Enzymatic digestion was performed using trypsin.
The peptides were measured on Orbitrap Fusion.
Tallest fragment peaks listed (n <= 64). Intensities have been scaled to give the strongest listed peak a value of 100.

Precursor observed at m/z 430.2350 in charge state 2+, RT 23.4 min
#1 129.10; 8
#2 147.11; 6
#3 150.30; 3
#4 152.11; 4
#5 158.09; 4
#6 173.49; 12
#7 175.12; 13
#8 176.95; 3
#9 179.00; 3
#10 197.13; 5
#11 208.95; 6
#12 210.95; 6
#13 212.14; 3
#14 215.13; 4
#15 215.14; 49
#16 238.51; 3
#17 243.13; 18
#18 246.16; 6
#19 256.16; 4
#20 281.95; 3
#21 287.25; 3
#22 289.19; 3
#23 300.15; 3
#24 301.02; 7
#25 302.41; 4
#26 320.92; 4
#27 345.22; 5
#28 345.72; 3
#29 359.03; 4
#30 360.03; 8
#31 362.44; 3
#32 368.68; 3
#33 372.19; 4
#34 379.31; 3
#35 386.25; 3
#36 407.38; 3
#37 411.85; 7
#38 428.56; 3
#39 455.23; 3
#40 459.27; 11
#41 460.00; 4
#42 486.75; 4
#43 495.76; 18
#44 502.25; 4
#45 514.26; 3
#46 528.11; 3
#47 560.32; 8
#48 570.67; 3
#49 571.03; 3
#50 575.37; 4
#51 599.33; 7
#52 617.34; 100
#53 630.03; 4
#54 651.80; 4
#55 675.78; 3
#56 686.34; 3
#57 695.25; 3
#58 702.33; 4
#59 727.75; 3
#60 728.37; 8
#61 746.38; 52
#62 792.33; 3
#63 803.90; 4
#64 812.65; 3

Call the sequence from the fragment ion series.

The precursor appears at m/z 430.2350 with charge 2+; its neutral mass is 858.455 Da.

y ions: C-terminus first, starting mass water plus a proton (19.018):
y1 175.12: +156.10 = R
y2 246.16: +71.04 = A
y3 345.22: +99.06 = V
y4 459.27: +114.05 = N
y5 560.32: +101.05 = T
y6 617.34: +57.02 = G
y7 746.38: +129.04 = E
From: last y ion; to: whole peptide (MH+); difference: 113.08 = L/I

The b ions, taken from the N-terminus, build up from a proton (1.007):
b2 243.13: +242.12 = a gap, perhaps E + L/I, or K + N
b3 300.15: +57.02 = G

Match = LEGTNVAR, mass (calc.) = 858.456 Da. The ladders do not distinguish L from I.

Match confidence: 0.99
Identified fragments: y1 at 175.12, y2 at 246.16, y3 at 345.22, y4 at 459.27, y5 at 560.32, y6 at 617.34, y7 at 746.38, b2 at 243.13, b3 at 300.15, y1-NH3 at 158.09, y6-H2O at 599.33, y7-H2O at 728.37, a2 at 215.14, GTNV internal at 372.19